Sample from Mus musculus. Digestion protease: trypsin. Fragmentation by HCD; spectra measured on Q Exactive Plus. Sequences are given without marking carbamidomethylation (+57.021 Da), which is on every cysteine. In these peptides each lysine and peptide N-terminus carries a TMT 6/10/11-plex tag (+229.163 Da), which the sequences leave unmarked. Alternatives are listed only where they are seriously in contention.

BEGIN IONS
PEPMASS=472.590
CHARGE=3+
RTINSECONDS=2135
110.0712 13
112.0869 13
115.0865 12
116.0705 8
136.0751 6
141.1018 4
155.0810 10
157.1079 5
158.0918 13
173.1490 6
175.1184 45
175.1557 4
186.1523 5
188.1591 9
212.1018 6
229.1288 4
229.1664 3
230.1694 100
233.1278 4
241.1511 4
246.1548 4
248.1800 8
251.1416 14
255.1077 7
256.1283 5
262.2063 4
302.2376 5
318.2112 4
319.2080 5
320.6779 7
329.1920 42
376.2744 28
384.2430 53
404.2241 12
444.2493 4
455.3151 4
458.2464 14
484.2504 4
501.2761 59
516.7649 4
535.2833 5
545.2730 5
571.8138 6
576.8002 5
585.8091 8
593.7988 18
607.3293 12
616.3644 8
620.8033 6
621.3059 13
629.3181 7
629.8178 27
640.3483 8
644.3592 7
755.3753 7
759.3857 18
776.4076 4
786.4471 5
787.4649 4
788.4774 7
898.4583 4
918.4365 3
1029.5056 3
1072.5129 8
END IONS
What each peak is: y1 at 175.12, y2 at 246.15, y4 at 404.22, y5 at 501.28, y5²⁺ at 251.14, y6²⁺ at 329.19, y9²⁺ at 516.76, y10²⁺ at 545.27, b2 at 384.24, b4 at 644.36, b5 at 759.39, b6²⁺ at 458.25, b8²⁺ at 535.28, b9²⁺ at 585.81, y1-H2O at 157.11, y1-NH3 at 158.09, y2-NH3 at 229.13, y5-NH3 at 484.25, y6-NH3 at 640.35, y6-NH3²⁺ at 320.68, y7-NH3 at 755.38, y8-NH3 at 918.44, y10-NH3 at 1072.51, b6-NH3 at 898.46, b9-H2O²⁺ at 576.80, a4 at 616.36, internal GP at 155.08, internal PGT at 256.13, Imm-R-NH3 at 112.09, Imm-Y at 136.08, cleaved tag at 230.17
ID: PGPYDRPGTAR (prob. 0.99)
Mods: only the fixed ones
Theoretical neutral mass: 1414.7520 Da
Backbone bonds with an ion: 9 of 10
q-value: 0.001
Protein: Heterogeneous nuclear ribonucleoprotein F (Hnrnpf, Q9Z2X1)
Position in protein: 207-217
Organism: Mus musculus
Measured neutral mass: 1414.748 Da
Order taken from the database: P3-Y4